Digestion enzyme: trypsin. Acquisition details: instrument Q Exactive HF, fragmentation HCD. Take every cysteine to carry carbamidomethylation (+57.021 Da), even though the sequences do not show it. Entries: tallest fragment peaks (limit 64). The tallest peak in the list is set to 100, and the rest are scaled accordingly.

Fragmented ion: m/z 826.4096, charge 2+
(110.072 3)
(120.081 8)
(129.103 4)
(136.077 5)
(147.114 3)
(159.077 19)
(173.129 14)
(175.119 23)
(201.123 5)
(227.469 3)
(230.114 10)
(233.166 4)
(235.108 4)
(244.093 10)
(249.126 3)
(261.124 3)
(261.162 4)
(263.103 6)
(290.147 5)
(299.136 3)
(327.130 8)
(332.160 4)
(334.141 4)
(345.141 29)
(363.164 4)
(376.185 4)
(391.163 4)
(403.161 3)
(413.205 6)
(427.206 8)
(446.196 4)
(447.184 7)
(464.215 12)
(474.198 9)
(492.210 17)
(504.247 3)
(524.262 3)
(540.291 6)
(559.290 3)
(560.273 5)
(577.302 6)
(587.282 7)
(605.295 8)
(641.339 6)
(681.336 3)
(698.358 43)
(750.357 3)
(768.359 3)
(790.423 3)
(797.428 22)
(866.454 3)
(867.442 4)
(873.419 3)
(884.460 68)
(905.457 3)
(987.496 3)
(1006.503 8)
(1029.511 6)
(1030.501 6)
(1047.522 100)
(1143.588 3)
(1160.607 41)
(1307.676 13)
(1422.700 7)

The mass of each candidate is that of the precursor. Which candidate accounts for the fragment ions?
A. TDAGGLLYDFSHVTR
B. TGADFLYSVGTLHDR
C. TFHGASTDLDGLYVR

B, which is TGADFLYSVGTLHDR.

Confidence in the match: 0.99
Matched peaks: 110.072 [immonium H], 120.081 [immonium F], 136.077 [immonium Y], 159.077 [b(2)], 175.119 [y(1)], 230.114 [b(3)], 233.166 [internal FL-CO], 235.108 [internal DF-CO], 244.093 [internal GAD], 261.162 [internal FL], 263.103 [internal DF], 290.147 [y(2)], 327.130 [b(4)-H2O], 334.141 [internal ADF], 345.141 [b(4)], 376.185 [internal DFL], 391.163 [internal GADF], 427.206 [y(3)], 464.215 [a(5)], 474.198 [b(5)-H2O], 492.210 [b(5)], 524.262 [y(9) 2+], 540.291 [y(4)], 577.302 [a(6)], 587.282 [b(6)-H2O], 605.295 [b(6)], 641.339 [y(5)], 681.336 [y(6)-NH3], 698.358 [y(6)], 768.359 [b(7)], 797.428 [y(7)], 866.454 [y(8)-H2O], 884.460 [y(8)], 1029.511 [y(9)-H2O], 1030.501 [y(9)-NH3], 1047.522 [y(9)], 1143.588 [y(10)-NH3], 1160.607 [y(10)], 1307.676 [y(11)], 1422.700 [y(12)]